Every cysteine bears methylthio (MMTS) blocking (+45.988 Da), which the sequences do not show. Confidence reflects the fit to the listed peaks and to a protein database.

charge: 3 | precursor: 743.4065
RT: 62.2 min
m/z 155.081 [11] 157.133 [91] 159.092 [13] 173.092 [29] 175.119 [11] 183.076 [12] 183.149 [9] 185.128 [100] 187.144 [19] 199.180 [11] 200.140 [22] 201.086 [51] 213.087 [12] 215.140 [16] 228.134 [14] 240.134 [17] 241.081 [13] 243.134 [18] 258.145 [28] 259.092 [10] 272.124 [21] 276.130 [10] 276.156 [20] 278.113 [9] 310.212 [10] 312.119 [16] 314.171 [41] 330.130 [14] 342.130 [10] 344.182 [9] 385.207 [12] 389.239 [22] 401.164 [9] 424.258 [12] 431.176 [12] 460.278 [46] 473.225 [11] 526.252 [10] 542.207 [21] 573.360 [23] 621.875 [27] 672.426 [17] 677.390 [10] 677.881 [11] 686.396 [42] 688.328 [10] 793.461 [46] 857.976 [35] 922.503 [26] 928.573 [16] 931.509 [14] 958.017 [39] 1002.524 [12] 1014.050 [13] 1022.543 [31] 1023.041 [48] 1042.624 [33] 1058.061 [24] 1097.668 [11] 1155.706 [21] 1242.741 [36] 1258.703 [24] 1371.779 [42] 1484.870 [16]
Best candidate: LAEAEETIESLNQKVIALEK (very strong)
Mods: none; Theoretical neutral mass: 2227.1947 Da; Precursor mass error: +1.3 ppm; Share of listed intensity explained: 83%; Observed mass: 2227.198 Da
Assigned peaks:
m/z 155.081 [11] [?] 157.133 [91] [a2] 159.092 [13] [?] 173.092 [29] [int(AE-CO)] 175.119 [11] [?] 183.076 [12] [int(AE-H2O)] 183.149 [9] [?] 185.128 [100] [b2] 187.144 [19] [int(TI-CO)] 199.180 [11] [?] 200.140 [22] [int(LN-CO)] 201.086 [51] [int(AE)] 213.087 [12] [?] 215.140 [16] [int(TI)] 228.134 [14] [int(LN)] 240.134 [17] [?] 241.081 [13] [int(EE-H2O)] 243.134 [18] [int(IE)] 258.145 [28] [y2-H2O] 259.092 [10] [int(EE)] 272.124 [21] [int(AEA)] 276.130 [10] [?] 276.156 [20] [y2] 278.113 [9] [?] 310.212 [10] [?] 312.119 [16] [int(EAE-H2O)] 314.171 [41] [b3] 330.130 [14] [int(EAE)] 342.130 [10] [?] 344.182 [9] [int(ETI)] 385.207 [12] [b4] 389.239 [22] [y3] 401.164 [9] [int(AEAE)] 424.258 [12] [?] 431.176 [12] [int(AEET)] 460.278 [46] [y4] 473.225 [11] [int(EETI)] 526.252 [10] [?] 542.207 [21] [?] 573.360 [23] [y5] 621.875 [27] [y11^2+] 672.426 [17] [y6] 677.390 [10] [y12-H2O^2+] 677.881 [11] [y12-NH3^2+] 686.396 [42] [y12^2+] 688.328 [10] [?] 793.461 [46] [y14^2+] 857.976 [35] [y15^2+] 922.503 [26] [y16^2+] 928.573 [16] [y8] 931.509 [14] [?] 958.017 [39] [y17^2+] 1002.524 [12] [?] 1014.050 [13] [?] 1022.543 [31] [y18^2+] 1023.041 [48] [y18^2+ 13C] 1042.624 [33] [y9] 1058.061 [24] [y19^2+] 1097.668 [11] [?] 1155.706 [21] [y10] 1242.741 [36] [y11] 1258.703 [24] [?] 1371.779 [42] [y12] 1484.870 [16] [y13]

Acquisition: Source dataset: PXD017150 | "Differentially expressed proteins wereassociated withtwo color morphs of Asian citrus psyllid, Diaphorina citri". Organism of origin: Diaphorina citri. Whole psyllids cryoground, TCA/acetone precipitation, urea/TEAB resuspension, DTT reduction, MMTS alkylation, trypsin digestion, MCX SPE cleanup; LC-MS/MS on a Q Exactive. The proteins were cleaved with trypsin. The spectra were recorded on Q Exactive.